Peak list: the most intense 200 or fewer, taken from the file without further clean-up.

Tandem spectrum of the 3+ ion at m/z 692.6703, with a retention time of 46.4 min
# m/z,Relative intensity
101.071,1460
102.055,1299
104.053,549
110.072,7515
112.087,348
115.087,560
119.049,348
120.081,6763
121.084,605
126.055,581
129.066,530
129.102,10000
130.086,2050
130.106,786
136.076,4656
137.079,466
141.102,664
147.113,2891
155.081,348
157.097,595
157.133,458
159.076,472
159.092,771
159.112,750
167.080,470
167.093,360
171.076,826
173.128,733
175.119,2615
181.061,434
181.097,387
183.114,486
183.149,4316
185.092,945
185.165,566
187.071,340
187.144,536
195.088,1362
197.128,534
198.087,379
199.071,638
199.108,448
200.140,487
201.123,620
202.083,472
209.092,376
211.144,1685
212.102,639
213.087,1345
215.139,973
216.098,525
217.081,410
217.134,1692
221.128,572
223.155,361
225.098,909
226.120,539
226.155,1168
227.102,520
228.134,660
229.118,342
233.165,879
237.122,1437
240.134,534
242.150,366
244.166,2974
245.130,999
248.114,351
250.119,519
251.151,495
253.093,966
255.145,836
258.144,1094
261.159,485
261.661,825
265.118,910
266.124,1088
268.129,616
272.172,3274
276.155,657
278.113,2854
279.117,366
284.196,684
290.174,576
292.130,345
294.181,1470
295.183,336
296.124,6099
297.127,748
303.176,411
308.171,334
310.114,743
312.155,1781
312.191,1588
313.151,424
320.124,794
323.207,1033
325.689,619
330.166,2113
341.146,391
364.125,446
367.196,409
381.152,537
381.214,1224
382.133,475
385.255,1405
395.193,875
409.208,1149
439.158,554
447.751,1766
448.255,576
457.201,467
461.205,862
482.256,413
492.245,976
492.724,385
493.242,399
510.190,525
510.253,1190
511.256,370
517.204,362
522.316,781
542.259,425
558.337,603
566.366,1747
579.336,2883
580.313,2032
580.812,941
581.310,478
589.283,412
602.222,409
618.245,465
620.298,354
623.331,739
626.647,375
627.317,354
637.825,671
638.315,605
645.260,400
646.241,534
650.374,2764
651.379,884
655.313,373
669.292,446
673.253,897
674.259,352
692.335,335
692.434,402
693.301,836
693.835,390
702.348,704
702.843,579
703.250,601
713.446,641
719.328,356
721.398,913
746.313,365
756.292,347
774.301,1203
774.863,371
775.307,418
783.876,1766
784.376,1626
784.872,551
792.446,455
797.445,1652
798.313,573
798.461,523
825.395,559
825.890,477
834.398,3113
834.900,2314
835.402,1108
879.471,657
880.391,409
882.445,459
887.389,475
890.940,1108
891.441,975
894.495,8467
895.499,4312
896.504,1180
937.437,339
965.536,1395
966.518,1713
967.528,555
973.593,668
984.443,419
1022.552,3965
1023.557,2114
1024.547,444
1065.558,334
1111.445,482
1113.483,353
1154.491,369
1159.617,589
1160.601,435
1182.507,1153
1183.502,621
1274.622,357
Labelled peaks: y1 at 175.119; y2 at 272.172; y3 at 385.255; y4 at 522.316; y4 2+ at 261.661; y5 at 579.336; y5 2+ at 290.174; y6 at 650.374; y6 2+ at 325.689; y7 at 797.445; y8 at 894.495; y8 2+ at 447.751; y9 at 965.536; y10 at 1022.552; y11 at 1159.617; y11 2+ at 580.313; y12 2+ at 637.825; y13 2+ at 702.348; y14 2+ at 783.876; y15 2+ at 834.398; y16 2+ at 890.940; y17 3+ at 626.647; b2 at 199.071; b3 at 296.124; b4 at 409.208; b5 at 510.253; b11 at 1182.507; y2-NH3 at 255.145; y14-H2O 2+ at 774.863; y15-H2O 2+ at 825.395; b2-H2O at 181.061; b3-H2O at 278.113; b5-H2O at 492.245; b6-H2O at 655.313; a2 at 171.076; a3 at 268.129; a4 at 381.214; internal GA at 129.066; internal SP-CO at 157.097; internal SP-H2O at 167.080; internal HG-CO at 167.093; internal PL-CO at 183.149; internal SP at 185.092; internal LT-CO at 187.144; internal HG at 195.088; internal LT-H2O at 197.128; internal PL at 211.144; internal LT at 215.139; internal PF-CO at 217.134; internal HL-CO at 223.155; internal DH-CO at 225.098; internal GAP at 226.120; internal TY-CO at 237.122; internal PF at 245.130; internal HL at 251.151; internal DH at 253.093; internal TY at 265.118; internal HGA at 266.124; internal PLT-H2O at 294.181; internal GHL at 308.171; internal DHG at 310.114; internal PLT at 312.191; internal EDH-H2O at 364.125; internal DHGA at 381.152; internal EDH at 382.133; internal EDHG at 439.158; internal PFAGHL at 623.331; internal PLTYED at 719.328; Q immonium at 101.071; E immonium at 102.055; H immonium at 110.072; R-NH3 immonium at 112.087; F immonium at 120.081; Y immonium at 136.076; F immonium 13C at 121.084; Y immonium 13C at 137.079; b3-H2O 13C at 279.117; internal PLT-H2O 13C at 295.183; b3 13C at 297.127; y8 2+ 13C at 448.255; b5 13C at 511.256; y11 2+ 13C at 580.812; y11 2+ 13C2 at 581.310; y6 13C at 651.379; y13 2+ 13C at 702.843; y14 2+ 13C at 784.376; y14 2+ 13C2 at 784.872; y15-H2O 2+ 13C at 825.890; y15 2+ 13C at 834.900; y15 2+ 13C2 at 835.402; y16 2+ 13C at 891.441; y8 13C at 895.499; y8 13C2 at 896.504; y10 13C at 1023.557; b11 13C at 1183.502
Match: (pyro)-QSPLTYEDHGAPFAGHLPR
Reliability: very strong, 99%
Lower-ranked matches: none in contention
Intensity explained: 64%; Cleavages seen: 17 of 18; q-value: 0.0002; Protein: Nuclear receptor corepressor 2 (NCOR2, Q9Y618); Protein positions: 1538-1556; Organism: Homo sapiens

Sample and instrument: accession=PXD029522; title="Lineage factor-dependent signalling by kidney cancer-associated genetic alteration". Sample: Homo sapiens. Sample details: material: cells; health: clear cell renal cell carcinoma; treatment: anti-PAX8 pull-down. Cleaved with trypsin. Which instrument and fragmentation? Q Exactive and HCD.